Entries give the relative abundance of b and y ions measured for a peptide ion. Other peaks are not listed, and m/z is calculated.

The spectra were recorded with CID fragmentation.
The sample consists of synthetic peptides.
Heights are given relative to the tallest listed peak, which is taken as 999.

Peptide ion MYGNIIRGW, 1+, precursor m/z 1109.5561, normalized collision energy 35
[352.133,20] <b3>
[418.220,60] <y3>
[466.175,100] <b4>
[531.304,80] <y4>
[579.260,210] <b5>
[644.388,80] <y5>
[692.344,110] <b6>
[758.431,70] <y6>
[815.452,120] <y7>
[848.445,999] <b7>
[905.466,290] <b8>
[978.516,60] <y8>

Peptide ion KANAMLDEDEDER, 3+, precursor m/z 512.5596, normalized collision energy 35
[175.119,80] <y1>
[200.139,20] <b2>
[258.634,30] <b5(2+)>
[274.619,40] <y4(2+)>
[304.162,210] <y2>
[314.182,80] <b3>
[315.176,150] <b6(2+)>
[332.133,360] <y5(2+)>
[372.689,559] <b7(2+)>
[385.219,60] <b4>
[396.654,330] <y6(2+)>
[419.188,689] <y3>
[437.210,989] <b8(2+)>
[454.167,709] <y7(2+)>
[494.724,999] <b9(2+)>
[516.260,70] <b5>
[548.231,539] <y4>
[559.245,529] <b10(2+)>
[576.230,50] <y9(2+)>
[611.748,110] <y10(2+)>
[616.759,220] <b11(2+)>
[629.344,689] <b6>
[663.258,839] <y5>
[668.770,210] <y11(2+)>
[681.280,120] <b12(2+)>
[704.288,140] <y12(2+)>
[744.371,420] <b7>
[792.301,250] <y6>
[873.413,100] <b8>
[907.328,100] <y7>
[988.440,30] <b9>
[1020.412,10] <y8>

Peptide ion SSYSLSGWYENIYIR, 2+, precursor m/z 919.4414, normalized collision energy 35
[288.203,70] <y2>
[338.135,10] <b3>
[425.167,30] <b4>
[451.266,619] <y3>
[485.753,20] <y7(2+)>
[538.251,50] <b5>
[564.350,140] <y4>
[607.304,70] <y9(2+)>
[625.283,70] <b6>
[650.820,40] <y10(2+)>
[678.393,310] <y5>
[682.304,40] <b7>
[750.878,70] <y12(2+)>
[807.436,460] <y6>
[868.384,160] <b8>
[970.499,999] <y7>
[1031.447,90] <b9>
[1156.579,390] <y8>
[1160.490,80] <b10>
[1213.600,789] <y9>
[1274.532,50] <b11>
[1300.632,859] <y10>
[1387.616,320] <b12>
[1413.716,100] <y11>
[1500.748,60] <y12>
[1550.680,70] <b13>
[1663.812,120] <y13>

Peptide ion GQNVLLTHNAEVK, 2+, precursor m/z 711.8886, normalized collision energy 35
[246.181,140] <y2>
[300.130,150] <b3>
[375.224,30] <y3>
[399.199,180] <b4>
[446.261,60] <y4>
[512.283,160] <b5>
[524.780,30] <b10(2+)>
[560.304,210] <y5>
[562.327,70] <y10(2+)>
[589.302,50] <b11(2+)>
[619.349,230] <y11(2+)>
[625.367,130] <b6>
[638.836,30] <b12(2+)>
[683.378,30] <y12(2+)>
[697.363,400] <y6>
[726.414,50] <b7>
[798.410,929] <y7>
[863.473,110] <b8>
[911.495,929] <y8>
[977.516,70] <b9>
[1024.579,999] <y9>
[1048.553,90] <b10>
[1123.647,120] <y10>
[1177.596,480] <b11>
[1237.690,110] <y11>
[1276.664,250] <b12>

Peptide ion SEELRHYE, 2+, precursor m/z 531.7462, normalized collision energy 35
[217.082,200] <b2>
[311.124,437] <y2>
[346.124,62] <b3>
[359.188,87] <y5(2+)>
[376.688,287] <b6(2+)>
[423.709,362] <y6(2+)>
[448.183,87] <y3>
[458.220,999] <b7(2+)>
[459.209,100] <b4>
[488.230,350] <y7(2+)>
[604.284,212] <y4>
[615.310,212] <b5>
[717.368,200] <y5>
[752.369,849] <b6>
[846.410,225] <y6>
[975.453,12] <y7>

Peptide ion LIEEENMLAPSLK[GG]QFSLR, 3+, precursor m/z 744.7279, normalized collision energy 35
[227.175,50] <b2>
[288.203,20] <y2>
[356.218,30] <b3>
[375.235,20] <y3>
[446.754,30] <y6(2+)>
[485.261,40] <b4>
[503.296,30] <y7(2+)>
[522.303,40] <y4>
[546.812,10] <y8(2+)>
[595.338,340] <y9(2+)>
[614.303,70] <b5>
[630.857,130] <y10(2+)>
[650.362,60] <y5>
[687.399,140] <y11(2+)>
[728.346,70] <b6>
[752.919,10] <y12(2+)>
[791.911,20] <b13(2+)>
[809.940,100] <y13(2+)>
[859.387,50] <b7>
[874.462,150] <y14(2+)>
[892.500,30] <y6>
[929.474,40] <b15(2+)>
[938.983,70] <y15(2+)>
[972.471,50] <b8>
[1003.504,999] <y16(2+)>
[1029.532,10] <b17(2+)>
[1043.508,70] <b9>
[1060.046,20] <y17(2+)>
[1092.616,10] <y8>
[1189.669,100] <y9>
[1260.706,30] <y10>

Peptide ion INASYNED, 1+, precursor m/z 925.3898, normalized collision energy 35
[377.130,73] <y3>
[386.203,62] <b4>
[540.194,156] <y4>
[549.267,354] <b5>
[627.226,198] <y5>
[663.310,323] <b6>
[698.263,416] <y6>
[792.352,999] <b7>
[812.306,94] <y7>

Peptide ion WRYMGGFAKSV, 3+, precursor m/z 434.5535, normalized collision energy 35
[202.629,25] <y4(2+)>
[205.118,164] <y2>
[276.163,316] <y5(2+)>
[304.674,215] <y6(2+)>
[319.149,51] <b4(2+)>
[333.213,291] <y3>
[343.188,38] <b2>
[347.660,101] <b5(2+)>
[376.171,455] <b6(2+)>
[398.705,63] <y8(2+)>
[404.250,746] <y4>
[449.705,177] <b7(2+)>
[480.236,51] <y9(2+)>
[485.224,51] <b8(2+)>
[506.251,38] <b3>
[549.271,417] <b9(2+)>
[551.319,253] <y5>
[558.287,126] <y10(2+)>
[592.787,999] <b10(2+)>
[608.340,139] <y6>
[637.292,164] <b4>
[665.362,266] <y7>
[694.313,139] <b5>
[751.334,126] <b6>
[969.440,13] <b8>

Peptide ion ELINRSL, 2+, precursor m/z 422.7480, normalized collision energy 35
[132.102,83] <y1>
[219.134,166] <y2>
[243.134,111] <b2>
[301.685,444] <y5(2+)>
[313.685,55] <b5(2+)>
[356.218,83] <b3>
[357.201,55] <b6(2+)>
[358.227,55] <y6(2+)>
[375.235,278] <y3>
[489.278,999] <y4>
[602.362,278] <y5>
[713.394,28] <b6>

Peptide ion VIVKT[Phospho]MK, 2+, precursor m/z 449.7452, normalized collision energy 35
[147.113,30] <y1>
[213.160,320] <b2>
[278.153,110] <y2>
[294.135,20] <y4(2+)>
[312.228,60] <b3>
[343.669,80] <y5(2+)>
[376.692,10] <b6(2+)>
[440.323,420] <b4>
[459.167,20] <y3>
[587.262,190] <y4>
[621.337,50] <b5>
[686.331,999] <y5>
[752.378,20] <b6>
[799.415,20] <y6>

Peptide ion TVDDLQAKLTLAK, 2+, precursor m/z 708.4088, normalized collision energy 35
[201.123,10] <b2>
[218.150,140] <y2>
[316.150,40] <b3>
[331.234,200] <y3>
[337.234,10] <y6(2+)>
[372.753,100] <y7(2+)>
[431.177,90] <b4>
[432.282,519] <y4>
[436.230,40] <b8(2+)>
[492.772,110] <b9(2+)>
[543.295,150] <b10(2+)>
[544.261,80] <b5>
[545.366,280] <y5>
[550.837,20] <y10(2+)>
[599.838,90] <b11(2+)>
[608.351,40] <y11(2+)>
[635.356,210] <b12(2+)>
[657.885,70] <y12(2+)>
[672.320,460] <b6>
[673.461,90] <y6>
[743.357,20] <b7>
[744.498,579] <y7>
[871.452,539] <b8>
[872.556,80] <y8>
[984.536,599] <b9>
[985.640,130] <y9>
[1085.584,380] <b10>
[1100.667,10] <y10>
[1198.668,430] <b11>
[1269.705,999] <b12>

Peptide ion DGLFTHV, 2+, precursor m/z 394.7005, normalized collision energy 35
[173.056,50] <b2>
[252.134,30] <y4(2+)>
[255.145,70] <y2>
[286.140,180] <b3>
[308.676,130] <y5(2+)>
[336.161,30] <b6(2+)>
[337.187,10] <y6(2+)>
[356.193,370] <y3>
[433.208,100] <b4>
[503.261,999] <y4>
[616.345,130] <y5>
[671.315,40] <b6>
[673.367,20] <y6>

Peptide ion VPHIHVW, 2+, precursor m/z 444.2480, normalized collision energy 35
[197.128,30] <b2>
[205.097,170] <y1>
[292.669,30] <b5(2+)>
[304.166,90] <y2>
[334.187,20] <b3>
[342.203,50] <b6(2+)>
[346.187,999] <y5(2+)>
[394.714,330] <y6(2+)>
[554.309,80] <y4>
[584.330,80] <b5>
[683.399,130] <b6>
[691.367,70] <y5>
[788.420,20] <y6>